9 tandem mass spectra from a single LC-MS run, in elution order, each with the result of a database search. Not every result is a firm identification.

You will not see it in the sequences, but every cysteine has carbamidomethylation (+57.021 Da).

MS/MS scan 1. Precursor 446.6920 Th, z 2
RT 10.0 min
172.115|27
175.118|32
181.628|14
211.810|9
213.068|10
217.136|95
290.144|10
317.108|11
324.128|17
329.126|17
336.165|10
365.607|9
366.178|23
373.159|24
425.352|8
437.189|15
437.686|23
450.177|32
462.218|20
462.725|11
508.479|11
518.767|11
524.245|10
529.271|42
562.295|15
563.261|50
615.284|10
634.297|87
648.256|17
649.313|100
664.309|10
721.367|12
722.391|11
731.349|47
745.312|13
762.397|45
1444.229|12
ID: CPALCDR as its M+1 isotope
How sure: high, 90%
Other contenders: none
Labelled peaks: y5 = 634.297; y4 = 563.261; y6 = 731.349; y1 = 175.118; y3 = 450.177; y6++ = 366.178; prec-NH3++ = 437.686; b3 = 329.126; prec-H2O++ = 437.189; y2 = 290.144

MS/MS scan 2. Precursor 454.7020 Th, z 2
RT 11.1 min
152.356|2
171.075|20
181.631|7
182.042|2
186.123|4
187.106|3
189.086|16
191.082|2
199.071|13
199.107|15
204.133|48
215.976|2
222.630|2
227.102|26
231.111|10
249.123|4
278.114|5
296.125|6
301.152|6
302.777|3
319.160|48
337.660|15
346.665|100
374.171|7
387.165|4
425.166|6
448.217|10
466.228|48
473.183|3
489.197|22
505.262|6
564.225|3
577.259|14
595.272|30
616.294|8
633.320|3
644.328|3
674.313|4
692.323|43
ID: ESPEFN(deam)GK
How sure: very high, 99%
Other contenders: none
Labelled peaks: y6++ = 346.665; y4 = 466.228; y3 = 319.160; y2 = 204.133; y6 = 692.323; y5 = 595.272; int PE = 227.102; int PEFN(deam) = 489.197; a2 = 189.086; y6-H2O++ = 337.660; int PE-CO = 199.107; y5-H2O = 577.259; b2-H2O = 199.071; y4-H2O = 448.217; int PEF = 374.171; b4-H2O = 425.166; y3-H2O = 301.152; b3-H2O = 296.125; y6-H2O = 674.313; y2-H2O = 186.123; y2-NH3 = 187.106

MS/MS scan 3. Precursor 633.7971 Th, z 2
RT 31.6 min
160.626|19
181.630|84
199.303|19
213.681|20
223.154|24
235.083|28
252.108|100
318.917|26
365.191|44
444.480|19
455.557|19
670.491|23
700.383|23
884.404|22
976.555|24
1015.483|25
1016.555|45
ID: NHLYSTFHTF
How sure: low, 60%
Other contenders: none
Labelled peaks: b2 = 252.108; b3 = 365.191; b2-NH3 = 235.083; y8 = 1015.483; y7-H2O = 884.404

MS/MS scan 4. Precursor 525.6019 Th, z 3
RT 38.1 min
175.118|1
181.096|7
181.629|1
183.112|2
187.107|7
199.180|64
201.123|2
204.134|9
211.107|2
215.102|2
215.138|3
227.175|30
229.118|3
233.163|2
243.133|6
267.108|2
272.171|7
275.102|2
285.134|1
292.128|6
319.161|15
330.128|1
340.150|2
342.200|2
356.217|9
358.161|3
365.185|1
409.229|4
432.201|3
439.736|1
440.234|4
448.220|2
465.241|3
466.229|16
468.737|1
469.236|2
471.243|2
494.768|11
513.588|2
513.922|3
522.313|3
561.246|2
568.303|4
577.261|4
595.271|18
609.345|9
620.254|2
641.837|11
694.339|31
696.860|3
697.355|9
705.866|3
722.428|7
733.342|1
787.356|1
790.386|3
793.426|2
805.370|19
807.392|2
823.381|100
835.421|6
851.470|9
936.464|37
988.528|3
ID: YQFFHELSLHPR as its M+1 isotope
How sure: very high, 99%
Other contenders: none
Labelled peaks: y10++ = 641.837; y8++ = 494.768; y5 = 609.345; y11-NH3++ = 697.355; y7 = 851.470; y6 = 722.428; y2 = 272.171; b2 = 292.128; y3 = 409.229; y9++ = 568.303; y11++ = 705.866; y11-H2O++ = 696.860; y8 = 988.528; y4 = 522.313; b2-NH3 = 275.102; y1 = 175.118

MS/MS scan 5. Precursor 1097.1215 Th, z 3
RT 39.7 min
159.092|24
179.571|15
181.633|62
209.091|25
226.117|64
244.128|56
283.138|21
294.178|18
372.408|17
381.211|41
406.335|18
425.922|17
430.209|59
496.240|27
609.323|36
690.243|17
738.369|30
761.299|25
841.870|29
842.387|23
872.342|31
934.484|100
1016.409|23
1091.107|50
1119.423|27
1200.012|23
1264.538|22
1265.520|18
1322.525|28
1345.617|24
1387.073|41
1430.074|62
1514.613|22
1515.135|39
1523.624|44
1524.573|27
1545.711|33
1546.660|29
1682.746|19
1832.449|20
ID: DKWSEDENDTEEQHSNSCYPVEIDSFK as its M+1 isotope
How sure: very high, 99%
Other contenders: none
Labelled peaks: y8 = 934.484; b2-H2O = 226.117; y24++ = 1430.074; b3 = 430.209; b2 = 244.128; prec-NH3+++ = 1091.107; y3 = 381.211; y5 = 609.323; y13 = 1545.711; b14++ = 872.342; y6 = 738.369; y14++ = 841.870; b9 = 1119.423; y4 = 496.240; b6 = 761.299; W immonium = 159.092; b17++ = 1016.409; y20++ = 1200.012; y25-NH3++ = 1514.613; y21++ = 1264.538; y14 = 1682.746; y2 = 294.178

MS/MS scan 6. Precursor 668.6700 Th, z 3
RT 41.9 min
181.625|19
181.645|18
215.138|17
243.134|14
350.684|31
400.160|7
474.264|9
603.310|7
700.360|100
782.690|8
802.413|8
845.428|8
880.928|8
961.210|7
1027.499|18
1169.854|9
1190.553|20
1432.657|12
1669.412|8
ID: IELSKPDEDYLPEGELR as its M+1 isotope
How sure: high, 90%
Other contenders: none
Labelled peaks: y6 = 700.360; y6++ = 350.684; b10 = 1190.553; b9 = 1027.499; a2 = 215.138; b2 = 243.134; y12 = 1432.657; y4 = 474.264; y15++ = 880.928; y5 = 603.310

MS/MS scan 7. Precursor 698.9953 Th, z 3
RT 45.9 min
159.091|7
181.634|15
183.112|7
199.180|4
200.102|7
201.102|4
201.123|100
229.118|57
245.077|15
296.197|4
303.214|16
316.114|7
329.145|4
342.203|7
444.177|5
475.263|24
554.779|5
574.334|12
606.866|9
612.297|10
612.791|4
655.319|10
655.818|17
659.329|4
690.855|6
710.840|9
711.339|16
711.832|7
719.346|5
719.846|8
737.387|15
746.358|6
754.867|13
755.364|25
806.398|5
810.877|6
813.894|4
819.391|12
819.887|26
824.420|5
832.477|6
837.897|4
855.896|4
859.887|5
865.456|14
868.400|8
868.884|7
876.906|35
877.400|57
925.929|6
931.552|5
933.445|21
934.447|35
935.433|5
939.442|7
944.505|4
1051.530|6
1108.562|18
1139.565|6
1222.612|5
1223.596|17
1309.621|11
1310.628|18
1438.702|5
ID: DLIDEAQSN(deam)GWQYVGDRK
How sure: very high, 99%
Other contenders: none
Labelled peaks: a2 = 201.123; y15++ = 877.400; b2 = 229.118; y14++ = 819.887; y13++ = 755.364; y4 = 475.263; y9 = 1108.562; y11 = 1310.628; y11++ = 655.818; y10 = 1223.596; y12-NH3++ = 711.339; y2 = 303.214; int DE = 245.077; y6 = 737.387; y7 = 865.456; y5 = 574.334; y10++ = 612.297; y12-H2O++ = 710.840; y12++ = 719.846; y15-H2O++ = 868.400; int DEA = 316.114; b3 = 342.203; y15-NH3++ = 868.884; W immonium = 159.091; int AQ = 200.102; y13-H2O++ = 746.358; y14-H2O++ = 810.877; y8 = 1051.530; int DEAQ = 444.177; y9++ = 554.779; y12 = 1438.702; int EAQ = 329.145

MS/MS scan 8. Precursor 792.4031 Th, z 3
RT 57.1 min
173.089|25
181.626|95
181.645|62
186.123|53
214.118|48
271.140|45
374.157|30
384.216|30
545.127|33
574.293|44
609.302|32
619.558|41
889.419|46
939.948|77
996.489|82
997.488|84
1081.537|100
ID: NVGIITGDMLVN(deam)GRPIDASFER
How sure: high, 90%
Other contenders: none
Labelled peaks: y20++ = 1081.537; b10-NH3 = 997.488; y18++ = 996.489; y17++ = 939.948; a2 = 186.123; b2 = 214.118; y16++ = 889.419; b3 = 271.140; y10++ = 574.293; y5 = 609.302; b4 = 384.216

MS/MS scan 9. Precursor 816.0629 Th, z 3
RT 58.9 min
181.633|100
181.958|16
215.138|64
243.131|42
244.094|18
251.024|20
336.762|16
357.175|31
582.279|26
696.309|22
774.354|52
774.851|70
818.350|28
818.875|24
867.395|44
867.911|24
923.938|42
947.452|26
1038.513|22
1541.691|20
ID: ELLNEIVSPHEM(ox)EVIFENMR as its M+1 isotope
How sure: high, 90%
Other contenders: none
Labelled peaks: y12++ isotope = 774.851; a2 = 215.138; y12++ = 774.354; y14++ = 867.395; y15++ = 923.938; b2 = 243.131; int LNE = 357.175; b5-NH3 = 582.279; y5 = 696.309

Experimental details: The analysed material came from Saccharomyces cerevisiae. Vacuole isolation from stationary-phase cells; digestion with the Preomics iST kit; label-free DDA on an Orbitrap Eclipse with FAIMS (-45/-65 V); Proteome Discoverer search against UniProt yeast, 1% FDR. Recorded for this sample: strain: BY4741; material: isolated vacuoles; genotype: vps35 deletion; time: stationary phase. Digestion: trypsin. Acquisition: HCD on Orbitrap Eclipse.